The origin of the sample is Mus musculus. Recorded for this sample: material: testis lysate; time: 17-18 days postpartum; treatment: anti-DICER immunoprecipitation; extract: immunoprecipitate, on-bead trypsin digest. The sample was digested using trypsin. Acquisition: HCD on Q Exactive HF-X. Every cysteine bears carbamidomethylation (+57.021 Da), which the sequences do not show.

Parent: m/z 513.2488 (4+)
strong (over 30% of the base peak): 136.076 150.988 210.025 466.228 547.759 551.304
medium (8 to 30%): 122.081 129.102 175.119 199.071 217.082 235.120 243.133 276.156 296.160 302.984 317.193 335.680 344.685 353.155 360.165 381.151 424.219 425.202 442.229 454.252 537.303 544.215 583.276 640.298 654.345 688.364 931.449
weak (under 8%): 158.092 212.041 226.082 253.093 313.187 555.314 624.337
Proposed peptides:
1) QALEISENAYGADHPHAAR, 0.99
Modified residues: none
Elemental formula: C87H132N28O30
Share of listed intensity explained: 71%
Bond coverage: 12 of 18
From protein: Nephrocystin-3 (Nphp3, Q7TNH6)
Protein positions: 1005-1023
Species: Mus musculus
Precursor neutral mass: 2048.966 Da
Stretches of unproven order: Q1-L3, S6-E7, G11-D13
What each peak is:
ion	m/z
imm Y	136.076
y1-NH3	158.092
y1	175.119
SE-H2O internal	199.071
SE internal	217.082
HP internal	235.120
LE internal	243.133
DH internal	253.093
y5++	276.156
b3-NH3	296.160
b3	313.187
y3	317.193
y6++	344.685
GADH internal	381.151
b4-H2O	424.219
b4-NH3	425.202
b4	442.229
y4	454.252
y9++	466.228
b5-H2O	537.303
y10++	547.759
y5	551.304
b5	555.314
y11++	583.276
b6-H2O	624.337
y12++	640.298
y6	688.364
y9	931.449